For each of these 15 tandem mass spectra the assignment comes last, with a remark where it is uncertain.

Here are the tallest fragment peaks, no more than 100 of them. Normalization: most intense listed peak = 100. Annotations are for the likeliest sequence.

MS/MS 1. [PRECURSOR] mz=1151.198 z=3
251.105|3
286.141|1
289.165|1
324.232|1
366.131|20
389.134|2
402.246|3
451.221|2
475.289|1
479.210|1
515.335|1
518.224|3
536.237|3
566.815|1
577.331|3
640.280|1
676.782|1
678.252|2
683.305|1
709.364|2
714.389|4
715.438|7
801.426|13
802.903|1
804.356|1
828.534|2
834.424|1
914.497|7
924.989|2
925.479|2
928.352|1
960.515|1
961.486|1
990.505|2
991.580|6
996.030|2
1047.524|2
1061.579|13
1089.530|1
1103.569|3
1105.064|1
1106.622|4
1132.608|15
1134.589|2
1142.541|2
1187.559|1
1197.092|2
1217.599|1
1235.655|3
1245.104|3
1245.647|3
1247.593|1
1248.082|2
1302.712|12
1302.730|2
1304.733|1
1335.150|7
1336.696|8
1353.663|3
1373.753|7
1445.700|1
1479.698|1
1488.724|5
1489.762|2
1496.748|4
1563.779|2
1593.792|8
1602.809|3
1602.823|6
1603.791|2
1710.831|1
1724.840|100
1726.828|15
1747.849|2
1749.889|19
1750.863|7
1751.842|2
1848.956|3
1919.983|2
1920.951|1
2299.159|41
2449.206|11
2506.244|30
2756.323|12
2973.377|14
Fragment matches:
y5	577.331
y5²⁺	289.165
y6 +H	714.389
y7 +S	801.426
y8 +I	914.497
y9 +F	1061.579
y10 +A	1132.608
y10²⁺	566.815
y12 +GL	1302.712
y13 +A	1373.753
y15 +ND	1602.823
y16 +F	1749.889
y17 +V	1848.956
y17²⁺	924.989
y18 +A	1919.983
y18²⁺	960.515
y19²⁺ +A	996.030
y21²⁺ +NT	1103.569
y24 +GGE	2449.206
y25 +G	2506.244
y26²⁺ +Y	1335.150
y27 +S	2756.323
y29 +GC[Carbamidomethyl]	2973.377
b2 +SY	251.105
b3 +D	366.131
b4 +L	479.210
b5 +G	536.237
y25-NH3²⁺	1245.104
b5-H2O	518.224
b6-H2O	678.252
b8-H2O	928.352
a4	451.221
internal DLG	286.141
Top candidate: SYDLGC[Carbamidomethyl]SYGGGENTAAVFNDAGLAFISHSTTIR
Probability: 0.99

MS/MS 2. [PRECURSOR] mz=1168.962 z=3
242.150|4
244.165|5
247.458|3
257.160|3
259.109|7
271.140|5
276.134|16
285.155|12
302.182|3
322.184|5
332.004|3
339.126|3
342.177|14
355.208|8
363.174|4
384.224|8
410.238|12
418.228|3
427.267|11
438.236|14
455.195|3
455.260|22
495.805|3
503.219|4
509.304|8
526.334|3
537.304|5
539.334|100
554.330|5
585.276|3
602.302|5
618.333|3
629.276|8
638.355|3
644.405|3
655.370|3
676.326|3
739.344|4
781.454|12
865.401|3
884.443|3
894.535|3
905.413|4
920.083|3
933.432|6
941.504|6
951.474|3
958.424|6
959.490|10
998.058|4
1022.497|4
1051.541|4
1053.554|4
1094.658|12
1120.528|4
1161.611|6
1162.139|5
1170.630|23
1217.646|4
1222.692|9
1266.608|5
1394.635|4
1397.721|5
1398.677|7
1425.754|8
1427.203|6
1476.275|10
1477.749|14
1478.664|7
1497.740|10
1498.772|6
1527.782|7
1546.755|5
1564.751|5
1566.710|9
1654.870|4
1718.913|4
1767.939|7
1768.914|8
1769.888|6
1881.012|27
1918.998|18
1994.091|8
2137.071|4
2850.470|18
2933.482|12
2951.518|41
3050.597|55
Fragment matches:
y2 +PK	244.165
y4 +SS	418.228
y6 +LL	644.405
y7 +H	781.454
y8 +L	894.535
y10 +SL	1094.658
y11 +Q	1222.692
y16	1767.939
y17 +L	1881.012
y18 +I	1994.091
y26	2850.470
y26²⁺	1425.754
y27 +T	2951.518
y27²⁺	1476.275
y28 +V	3050.597
b4	342.177
b5 +I	455.260
b6 +V	554.330
b7 +T	655.370
y5-H2O²⁺	257.160
y9-NH3²⁺	495.805
y27-H2O	2933.482
b5-NH3	438.236
b6-NH3	537.304
b7-NH3	638.355
b13-H2O	1266.608
a5	427.267
a6	526.334
internal VGN	271.140
internal GNI	285.155
internal VGNI	384.224
Top candidate: AVGNIVTGDDLQTQVILNC[Carbamidomethyl]SALQSLLHLLSSPK
Probability: 0.90

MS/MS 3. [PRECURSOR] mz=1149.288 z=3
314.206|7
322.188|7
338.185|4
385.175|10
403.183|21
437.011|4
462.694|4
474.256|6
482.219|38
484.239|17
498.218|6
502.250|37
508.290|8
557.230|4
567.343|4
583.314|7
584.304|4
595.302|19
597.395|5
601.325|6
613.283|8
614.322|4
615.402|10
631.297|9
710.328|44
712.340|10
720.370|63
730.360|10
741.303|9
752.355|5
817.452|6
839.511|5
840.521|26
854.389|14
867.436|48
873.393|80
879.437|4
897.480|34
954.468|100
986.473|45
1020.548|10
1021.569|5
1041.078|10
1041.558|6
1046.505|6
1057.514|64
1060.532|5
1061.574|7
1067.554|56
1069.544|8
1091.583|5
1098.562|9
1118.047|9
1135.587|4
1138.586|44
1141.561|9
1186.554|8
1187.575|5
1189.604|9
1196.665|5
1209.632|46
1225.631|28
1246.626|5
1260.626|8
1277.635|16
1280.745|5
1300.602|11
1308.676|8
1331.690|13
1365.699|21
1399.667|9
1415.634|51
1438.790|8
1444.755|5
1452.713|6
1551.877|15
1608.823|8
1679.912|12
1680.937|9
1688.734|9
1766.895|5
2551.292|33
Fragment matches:
y2 +YR	338.185
y4 +AV	508.290
y6 +PD	720.370
y7 +F	867.436
y8 +S	954.468
y9 +I	1067.554
y10 +A	1138.586
y11 +A	1209.632
y12 +V	1308.676
y13 +G	1365.699
y15 +NE	1608.823
y17 +SA	1766.895
b3 +VLT	314.206
b8	840.521
b12	1280.745
b20²⁺	1041.078
y24-NH3²⁺	1246.626
b6-H2O	567.343
Top candidate: VLTVTAVRPTLESALQSANEGVAAISFPDAVYR
Probability: 0.90

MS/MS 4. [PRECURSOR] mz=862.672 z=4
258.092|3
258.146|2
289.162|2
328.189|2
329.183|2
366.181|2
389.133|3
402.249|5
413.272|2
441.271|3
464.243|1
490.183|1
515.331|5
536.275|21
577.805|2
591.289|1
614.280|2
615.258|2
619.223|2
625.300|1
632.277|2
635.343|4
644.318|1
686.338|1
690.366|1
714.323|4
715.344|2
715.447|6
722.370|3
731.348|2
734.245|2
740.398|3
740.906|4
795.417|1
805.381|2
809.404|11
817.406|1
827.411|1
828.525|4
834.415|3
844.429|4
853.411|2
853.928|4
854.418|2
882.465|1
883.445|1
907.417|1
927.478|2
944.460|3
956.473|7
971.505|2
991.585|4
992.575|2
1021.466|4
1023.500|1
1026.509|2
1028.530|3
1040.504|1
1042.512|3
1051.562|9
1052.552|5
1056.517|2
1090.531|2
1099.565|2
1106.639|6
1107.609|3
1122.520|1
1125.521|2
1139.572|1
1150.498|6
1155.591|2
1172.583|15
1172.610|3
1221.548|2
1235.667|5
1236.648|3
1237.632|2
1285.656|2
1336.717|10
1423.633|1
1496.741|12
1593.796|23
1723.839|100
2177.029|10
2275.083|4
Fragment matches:
y4	536.275
y5 +V	635.343
y6 +S	722.370
y7 +S	809.404
y8 +F	956.473
y19	2177.029
b6	632.277
b7 +V	731.348
b8 +L	844.429
b11 +TNL	1172.610
y2-H2O	258.146
b6-H2O	614.280
b6-NH3	615.258
b7-NH3	714.323
b8-NH3	827.411
b9-H2O	927.478
b10-NH3	1042.512
b11-NH3	1155.591
b21-NH3	2275.083
b28-NH3²⁺	1496.741
internal LTN	329.183
internal HEV	366.181
internal PNLHE	591.289
Top candidate: QFGANNVLTNLVPNLHEVDTDEAFSSVPYEK
Probability: 0.90

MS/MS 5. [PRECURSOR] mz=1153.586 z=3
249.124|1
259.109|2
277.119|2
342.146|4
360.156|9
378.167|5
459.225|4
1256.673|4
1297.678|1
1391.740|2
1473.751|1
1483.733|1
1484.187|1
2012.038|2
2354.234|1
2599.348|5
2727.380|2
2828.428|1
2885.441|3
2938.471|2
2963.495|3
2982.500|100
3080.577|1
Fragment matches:
y13	1473.751
y18	2012.038
y21 +TIQ	2354.234
y23²⁺ +SA	1256.673
y24 +S	2599.348
y25 +Q	2727.380
y26 +T	2828.428
y27 +G	2885.441
y28 +P	2982.500
b2 +EF	277.119
b3 +T	378.167
b2-H2O	259.109
b3-H2O	360.156
b4-H2O	459.225
b27-H2O	2938.471
a2	249.124
Top candidate: EFTVPGTQSSATIQGLRPDTDYTITLYAVTGR
Probability: 0.90

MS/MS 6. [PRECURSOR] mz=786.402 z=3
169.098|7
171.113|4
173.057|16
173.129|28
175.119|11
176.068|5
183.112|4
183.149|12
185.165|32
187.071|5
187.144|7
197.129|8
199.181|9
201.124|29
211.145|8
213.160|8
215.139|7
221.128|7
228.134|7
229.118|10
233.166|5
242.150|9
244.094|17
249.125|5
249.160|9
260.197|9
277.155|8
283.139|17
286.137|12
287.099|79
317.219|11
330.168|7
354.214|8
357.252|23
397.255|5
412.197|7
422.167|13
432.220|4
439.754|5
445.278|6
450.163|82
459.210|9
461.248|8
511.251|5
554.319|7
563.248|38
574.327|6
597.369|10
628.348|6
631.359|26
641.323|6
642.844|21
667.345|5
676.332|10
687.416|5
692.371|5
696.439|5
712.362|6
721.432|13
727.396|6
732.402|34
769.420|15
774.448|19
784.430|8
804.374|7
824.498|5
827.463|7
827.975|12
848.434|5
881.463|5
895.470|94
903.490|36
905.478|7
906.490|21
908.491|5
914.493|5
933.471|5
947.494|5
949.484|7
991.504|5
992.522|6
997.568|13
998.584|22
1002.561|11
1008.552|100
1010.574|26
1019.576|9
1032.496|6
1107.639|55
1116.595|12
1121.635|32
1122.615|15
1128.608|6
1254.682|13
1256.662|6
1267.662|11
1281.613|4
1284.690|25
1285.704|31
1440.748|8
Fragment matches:
y2 +IK	260.197
y3 +H	397.255
y5 +SL	597.369
y6 +V	696.439
y7 +Q	824.498
y8 +W	1010.574
y9 +P	1107.639
y9²⁺	554.319
y10 +F	1254.682
y11²⁺ +E	692.371
y12 +G	1440.748
b2 +IV	213.160
b7	641.323
y12-NH3²⁺	712.362
a2	185.165
Top candidate: IVGGQDAFEGEFPWQVSLHIK
Probability: 0.90

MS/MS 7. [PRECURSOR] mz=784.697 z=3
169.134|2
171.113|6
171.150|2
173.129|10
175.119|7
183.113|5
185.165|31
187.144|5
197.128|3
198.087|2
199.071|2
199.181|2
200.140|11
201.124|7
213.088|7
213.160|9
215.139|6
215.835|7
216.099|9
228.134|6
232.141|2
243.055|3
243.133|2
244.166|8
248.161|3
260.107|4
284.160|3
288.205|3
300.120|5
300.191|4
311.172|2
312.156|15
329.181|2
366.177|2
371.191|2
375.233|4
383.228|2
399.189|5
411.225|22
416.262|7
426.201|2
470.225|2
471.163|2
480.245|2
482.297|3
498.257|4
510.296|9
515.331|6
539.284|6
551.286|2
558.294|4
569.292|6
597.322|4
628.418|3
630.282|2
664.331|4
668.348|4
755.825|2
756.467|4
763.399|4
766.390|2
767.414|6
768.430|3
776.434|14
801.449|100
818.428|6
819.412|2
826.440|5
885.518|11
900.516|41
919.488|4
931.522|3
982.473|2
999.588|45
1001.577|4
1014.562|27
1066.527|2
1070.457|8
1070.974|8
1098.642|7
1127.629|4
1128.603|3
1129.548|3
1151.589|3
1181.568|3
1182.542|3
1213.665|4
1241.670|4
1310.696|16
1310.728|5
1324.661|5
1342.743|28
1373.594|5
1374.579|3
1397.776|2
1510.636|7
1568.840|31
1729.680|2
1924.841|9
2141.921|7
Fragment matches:
y2 +TK	248.161
y3 +Y	411.225
y4 +F	558.294
y11	1373.594
y12 +H	1510.636
y12²⁺	755.825
y15 +WDL	1924.841
y17²⁺ +SQ	1070.457
b2 +LV	213.160
b3 +S	300.191
a2	185.165
Top candidate: LVSQWDLHDNDDDQLFYTK
Probability: 0.90

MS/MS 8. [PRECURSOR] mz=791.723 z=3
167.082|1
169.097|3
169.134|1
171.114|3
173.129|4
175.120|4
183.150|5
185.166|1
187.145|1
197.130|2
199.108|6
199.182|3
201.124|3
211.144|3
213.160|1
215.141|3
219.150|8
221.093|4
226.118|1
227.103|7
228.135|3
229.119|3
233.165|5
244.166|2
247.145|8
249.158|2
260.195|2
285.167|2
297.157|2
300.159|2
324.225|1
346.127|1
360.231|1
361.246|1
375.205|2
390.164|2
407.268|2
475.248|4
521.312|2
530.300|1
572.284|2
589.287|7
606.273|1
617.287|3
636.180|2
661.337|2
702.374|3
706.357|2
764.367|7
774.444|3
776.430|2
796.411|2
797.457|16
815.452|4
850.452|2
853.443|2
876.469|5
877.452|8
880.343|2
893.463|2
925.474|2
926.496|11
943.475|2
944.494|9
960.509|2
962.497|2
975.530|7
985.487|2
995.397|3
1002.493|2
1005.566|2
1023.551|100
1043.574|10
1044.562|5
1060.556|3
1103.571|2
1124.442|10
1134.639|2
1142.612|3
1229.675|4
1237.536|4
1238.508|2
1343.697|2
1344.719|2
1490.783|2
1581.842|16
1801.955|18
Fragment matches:
y2 +IK	260.195
y3 +F	407.268
y4 +N	521.312
y6 +YL	797.457
y7 +E	926.496
y8 +P	1023.551
b2 +VF	247.145
b3 +I	360.231
b8	995.397
b9 +E	1124.442
b10 +L	1237.536
a2	219.150
internal LNF	375.205
internal PEY	390.164
internal PEYLNF	764.367
Top candidate: VFIMDNC[Carbamidomethyl]DELIPEYLNFIK
Probability: 0.99

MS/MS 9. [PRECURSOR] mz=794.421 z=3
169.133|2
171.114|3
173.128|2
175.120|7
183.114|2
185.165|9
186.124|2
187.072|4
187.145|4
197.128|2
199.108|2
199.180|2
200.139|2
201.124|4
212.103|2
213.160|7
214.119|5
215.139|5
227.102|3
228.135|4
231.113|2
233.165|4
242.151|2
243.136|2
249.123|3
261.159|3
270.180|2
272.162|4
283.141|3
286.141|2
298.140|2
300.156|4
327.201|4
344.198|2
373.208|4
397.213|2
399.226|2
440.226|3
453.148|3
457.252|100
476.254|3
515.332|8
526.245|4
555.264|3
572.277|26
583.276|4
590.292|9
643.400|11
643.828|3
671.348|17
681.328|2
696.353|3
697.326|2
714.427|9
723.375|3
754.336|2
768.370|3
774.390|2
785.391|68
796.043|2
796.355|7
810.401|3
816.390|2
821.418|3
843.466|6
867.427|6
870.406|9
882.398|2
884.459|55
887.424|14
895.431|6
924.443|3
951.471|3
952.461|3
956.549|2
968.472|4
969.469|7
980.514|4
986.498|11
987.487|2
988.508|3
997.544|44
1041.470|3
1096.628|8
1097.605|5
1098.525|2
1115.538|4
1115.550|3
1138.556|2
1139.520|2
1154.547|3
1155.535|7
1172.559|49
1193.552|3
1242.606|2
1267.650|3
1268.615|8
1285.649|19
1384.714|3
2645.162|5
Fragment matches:
y1 +R	175.120
y4 +PNA	457.252
y5 +D	572.277
y6 +V	671.348
y7 +N	785.391
y8 +V	884.459
y9 +L	997.544
b2 +FT	249.123
b4 +LN	476.254
b5 +N	590.292
b7 +PE	816.390
b8 +A	887.424
b9 +V	986.498
b10 +E	1115.538
b11 +G	1172.559
b12 +L	1285.649
b13 +V	1384.714
y4-NH3	440.226
y7-NH3	768.370
y8-NH3	867.427
y9-NH3	980.514
b2-H2O	231.113
b3-H2O	344.198
b8-NH3	870.406
b9-NH3	969.469
b11-H2O	1154.547
b11-NH3	1155.535
b12-NH3	1268.615
internal AV	171.114
internal LV-CO	185.165
internal VN-CO	186.124
internal EG	187.072
internal TL-CO	187.145
internal TL-H2O	197.128
internal PE-CO	199.108
internal LN-CO	200.139
internal NP	212.103
internal LV	213.160
internal VN	214.119
internal TL	215.139
internal PE	227.102
internal LN	228.135
internal GLV	270.180
internal PNA	283.141
internal VEG	286.141
internal PEA	298.140
internal EAV	300.156
internal LVN	327.201
internal VEGL	399.226
internal PEAVEG	583.276
Top candidate: FTLNNPEAVEGLVLVNVDPNAR
Probability: 0.99

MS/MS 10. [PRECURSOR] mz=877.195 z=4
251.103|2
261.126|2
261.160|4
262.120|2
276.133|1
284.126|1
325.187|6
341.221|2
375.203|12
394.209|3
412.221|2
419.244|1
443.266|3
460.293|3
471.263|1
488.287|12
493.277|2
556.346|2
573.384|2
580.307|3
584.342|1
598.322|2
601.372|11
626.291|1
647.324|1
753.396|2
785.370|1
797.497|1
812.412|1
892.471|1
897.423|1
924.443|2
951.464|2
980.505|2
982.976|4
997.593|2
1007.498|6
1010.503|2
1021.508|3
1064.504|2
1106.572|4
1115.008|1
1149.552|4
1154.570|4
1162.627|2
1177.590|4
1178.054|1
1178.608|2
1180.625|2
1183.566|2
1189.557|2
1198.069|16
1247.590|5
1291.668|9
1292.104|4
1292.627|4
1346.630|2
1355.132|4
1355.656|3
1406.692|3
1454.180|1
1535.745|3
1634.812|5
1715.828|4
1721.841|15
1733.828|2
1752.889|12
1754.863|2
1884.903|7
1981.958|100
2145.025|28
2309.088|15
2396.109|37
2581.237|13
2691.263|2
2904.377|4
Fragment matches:
y9	1162.627
y10 +E	1291.668
y11 +D	1406.692
y12 +E	1535.745
y13 +V	1634.812
y14 +S	1721.841
y15 +Y	1884.903
y16 +P	1981.958
y17 +Y	2145.025
y19²⁺ +SY	1198.069
y20²⁺ +V	1247.590
y21 +S	2581.237
y22²⁺ +Q	1355.132
b2 +IF	261.160
b3 +N	375.203
b4 +L	488.287
b5 +L	601.372
b7 +PV	797.497
y16-NH3²⁺	982.976
y17-NH3²⁺	1064.504
y19-NH3²⁺	1189.557
y22-H2O	2691.263
y22-NH3²⁺	1346.630
b4-NH3	471.263
b5-NH3	584.342
a4	460.293
internal SY	251.103
internal YP	261.126
internal FN	262.120
internal PVQ	325.187
internal NLL	341.221
internal PVQS	412.221
internal PVQSVS	598.322
Top candidate: IFNLLPVQSVSYYPYSVEDEQPC[Carbamidomethyl]LHVRPR
Probability: 0.60
Other contenders: IFNLLPVQSVSYYPYSVEDEQAC[Carbamidomethyl]LYVRPR (confidence 0.25)
Another sequence also explains some of the peaks.

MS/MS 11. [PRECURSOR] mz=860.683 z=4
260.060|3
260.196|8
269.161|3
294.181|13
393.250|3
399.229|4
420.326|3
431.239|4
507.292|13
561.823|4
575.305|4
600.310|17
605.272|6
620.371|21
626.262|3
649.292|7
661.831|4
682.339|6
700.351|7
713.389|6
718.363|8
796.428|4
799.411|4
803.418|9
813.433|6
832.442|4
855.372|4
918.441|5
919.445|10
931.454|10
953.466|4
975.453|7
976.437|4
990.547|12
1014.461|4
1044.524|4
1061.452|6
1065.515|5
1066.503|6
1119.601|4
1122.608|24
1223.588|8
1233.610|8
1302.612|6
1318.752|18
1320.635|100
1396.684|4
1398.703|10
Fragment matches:
y2 +FK	294.181
y3 +V	393.250
y4 +N	507.292
y5 +L	620.371
y8 +EQI	990.547
y9 +E	1119.601
y11 +YN	1396.684
b6	605.272
b7 +L	718.363
b7-H2O	700.351
b8-H2O	813.433
Top candidate: DSTTSLLLLPVTENNAESSAYNEEQILNVFK
Probability: 0.90

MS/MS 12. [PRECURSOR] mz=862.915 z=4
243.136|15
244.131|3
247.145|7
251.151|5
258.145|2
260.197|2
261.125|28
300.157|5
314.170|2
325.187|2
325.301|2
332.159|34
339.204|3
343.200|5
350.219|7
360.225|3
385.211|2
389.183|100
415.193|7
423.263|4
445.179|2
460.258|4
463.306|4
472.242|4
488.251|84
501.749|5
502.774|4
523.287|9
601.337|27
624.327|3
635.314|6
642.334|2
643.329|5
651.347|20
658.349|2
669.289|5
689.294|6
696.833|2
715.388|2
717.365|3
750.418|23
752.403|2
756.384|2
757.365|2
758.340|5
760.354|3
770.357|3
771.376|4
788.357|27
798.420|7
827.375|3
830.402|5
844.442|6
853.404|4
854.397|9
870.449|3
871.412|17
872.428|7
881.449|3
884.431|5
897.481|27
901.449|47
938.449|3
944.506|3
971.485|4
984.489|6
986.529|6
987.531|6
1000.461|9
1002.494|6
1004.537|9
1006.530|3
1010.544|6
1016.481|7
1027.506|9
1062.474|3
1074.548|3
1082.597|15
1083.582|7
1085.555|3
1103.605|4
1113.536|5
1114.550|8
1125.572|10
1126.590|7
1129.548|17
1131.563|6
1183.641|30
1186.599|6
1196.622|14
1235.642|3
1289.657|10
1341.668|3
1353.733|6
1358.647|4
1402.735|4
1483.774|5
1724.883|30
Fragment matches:
y3 +NVK	360.225
y4 +Y	523.287
y5 +Q	651.347
y6 +V	750.418
y7 +F	897.481
y9 +DL	1125.572
y10 +A	1196.622
b6	689.294
b7 +V	788.357
b8 +I	901.449
b9 +T	1002.494
b9²⁺	501.749
b14²⁺	827.375
y3-NH3	343.200
y16-NH3²⁺	971.485
b7-H2O	770.357
b8-NH3	884.431
b9-H2O	984.489
b10-NH3	1113.536
internal LAD	300.157
internal ELA	314.170
Top candidate: KAEMDNVITQMDNYTQQELADLFVQYNVK
Probability: 0.90

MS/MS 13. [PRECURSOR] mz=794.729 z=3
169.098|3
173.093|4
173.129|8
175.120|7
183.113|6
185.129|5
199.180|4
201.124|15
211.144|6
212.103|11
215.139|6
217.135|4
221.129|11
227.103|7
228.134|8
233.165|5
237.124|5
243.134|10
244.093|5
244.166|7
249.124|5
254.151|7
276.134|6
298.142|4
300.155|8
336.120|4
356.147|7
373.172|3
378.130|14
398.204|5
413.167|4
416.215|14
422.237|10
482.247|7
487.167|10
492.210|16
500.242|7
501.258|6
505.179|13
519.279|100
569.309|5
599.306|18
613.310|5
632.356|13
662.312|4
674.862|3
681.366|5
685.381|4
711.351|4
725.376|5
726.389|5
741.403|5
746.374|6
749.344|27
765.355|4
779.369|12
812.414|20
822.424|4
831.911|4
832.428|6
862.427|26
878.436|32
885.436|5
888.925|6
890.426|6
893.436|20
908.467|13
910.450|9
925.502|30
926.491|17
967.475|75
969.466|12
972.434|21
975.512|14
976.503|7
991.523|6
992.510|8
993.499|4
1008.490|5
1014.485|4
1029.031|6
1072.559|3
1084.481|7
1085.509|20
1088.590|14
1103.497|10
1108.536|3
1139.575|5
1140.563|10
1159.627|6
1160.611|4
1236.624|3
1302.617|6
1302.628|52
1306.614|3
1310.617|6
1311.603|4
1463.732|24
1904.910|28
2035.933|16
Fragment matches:
y5	519.279
y6 +I	632.356
y8 +DY	910.450
y9 +G	967.475
y12 +DDI	1310.617
b7	725.376
b8 +S	812.414
b9 +I	925.502
b10 +F	1072.559
b12 +DD	1302.617
y5-H2O	501.258
y8-NH3	893.436
b2-NH3	183.113
b6-NH3²⁺	298.142
b8-NH3²⁺	398.204
b9-NH3	908.467
internal ADL	300.155
internal GDY	336.120
internal PSTS	373.172
internal FDD	378.130
internal PEAD	413.167
Top candidate: KAPEADLSIFDDIGDYIPSTSK
Probability: 0.90

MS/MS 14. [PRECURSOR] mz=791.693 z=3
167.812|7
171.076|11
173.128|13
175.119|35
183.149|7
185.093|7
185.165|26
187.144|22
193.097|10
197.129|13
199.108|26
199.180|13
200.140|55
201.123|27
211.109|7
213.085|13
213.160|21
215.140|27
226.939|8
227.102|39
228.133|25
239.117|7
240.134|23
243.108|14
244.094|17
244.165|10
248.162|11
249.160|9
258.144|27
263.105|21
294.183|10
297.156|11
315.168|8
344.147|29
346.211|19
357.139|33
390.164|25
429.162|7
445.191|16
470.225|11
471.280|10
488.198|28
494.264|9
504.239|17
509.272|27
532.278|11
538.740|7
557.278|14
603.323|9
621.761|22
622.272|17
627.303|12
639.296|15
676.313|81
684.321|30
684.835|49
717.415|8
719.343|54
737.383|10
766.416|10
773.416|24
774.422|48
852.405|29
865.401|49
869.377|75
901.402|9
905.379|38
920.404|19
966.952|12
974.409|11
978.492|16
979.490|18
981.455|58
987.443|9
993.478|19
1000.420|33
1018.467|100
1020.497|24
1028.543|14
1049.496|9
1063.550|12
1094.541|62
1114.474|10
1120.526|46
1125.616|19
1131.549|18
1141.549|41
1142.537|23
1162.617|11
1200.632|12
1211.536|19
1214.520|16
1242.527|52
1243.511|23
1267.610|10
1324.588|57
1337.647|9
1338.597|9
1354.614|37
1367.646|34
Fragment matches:
y2 +TK	248.162
y6	676.313
y8 +ND	905.379
y9 +L	1018.467
y10 +I	1131.549
b5	639.296
b7 +TE	869.377
b8 +M	1000.420
b9 +N	1114.474
b10 +Q	1242.527
b10²⁺	621.761
y10-H2O²⁺	557.278
b5-NH3	622.272
b11-NH3	1338.597
a10	1214.520
internal DPTD	429.162
Top candidate: RGYFDTEMNQILNDPTDDTK
Probability: 0.90

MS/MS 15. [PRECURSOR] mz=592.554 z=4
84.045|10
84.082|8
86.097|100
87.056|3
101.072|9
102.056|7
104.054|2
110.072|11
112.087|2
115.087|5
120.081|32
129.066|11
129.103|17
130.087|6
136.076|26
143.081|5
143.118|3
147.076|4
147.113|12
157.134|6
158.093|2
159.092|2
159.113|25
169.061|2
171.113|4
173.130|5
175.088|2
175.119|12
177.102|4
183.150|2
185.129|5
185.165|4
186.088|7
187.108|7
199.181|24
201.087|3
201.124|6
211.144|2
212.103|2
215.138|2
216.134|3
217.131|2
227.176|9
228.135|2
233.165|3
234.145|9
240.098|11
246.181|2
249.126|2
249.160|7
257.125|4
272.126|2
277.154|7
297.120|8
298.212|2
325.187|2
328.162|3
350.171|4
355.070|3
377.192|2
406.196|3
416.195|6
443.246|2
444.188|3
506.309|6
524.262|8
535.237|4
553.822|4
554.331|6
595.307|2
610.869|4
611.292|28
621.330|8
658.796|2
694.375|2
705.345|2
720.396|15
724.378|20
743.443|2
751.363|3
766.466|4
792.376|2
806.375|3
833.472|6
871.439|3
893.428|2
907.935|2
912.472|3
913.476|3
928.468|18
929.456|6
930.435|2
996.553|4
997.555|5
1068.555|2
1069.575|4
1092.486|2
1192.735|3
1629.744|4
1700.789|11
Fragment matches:
y1 +K	147.113
y2 +S	234.145
y3²⁺ +D	175.088
y4 +G	406.196
y5 +E	535.237
y7 +AV	705.345
y8 +S	792.376
y10 +YH	1092.486
y12²⁺ +SH	658.796
y15 +EAL	1629.744
y16 +A	1700.789
b2 +LL	227.176
b3 +A	298.212
b6 +AGQ	554.331
y1-H2O	129.103
y1-NH3	130.087
y2-H2O	216.134
y15-H2O²⁺	806.375
a2	199.181
internal AGQ	257.125
internal AEA	272.126
internal AAGQ	328.162
E-H2O immonium	84.045
K-NH3 immonium	84.082
L/I immonium	86.097
Q immonium	101.072
E immonium	102.056
H immonium	110.072
Y immonium	136.076
Top candidate: LLAAGQLAEALSHYHSAVEGDSK
Probability: 0.99

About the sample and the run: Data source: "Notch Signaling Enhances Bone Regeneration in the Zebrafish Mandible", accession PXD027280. Organism of origin: Danio rerio. Homogenized mandible tissue protein (200 µg) digested by FASP with LysC and trypsin, C18 desalted; nanoUPLC 180 min reversed-phase gradient on Q Exactive HF, positive ESI, Top15 data-dependent HCD. Protease for the digest: trypsin. Acquisition instrument: Q Exactive HF. The software merged each recognised isotope cluster into one peak at charge 1.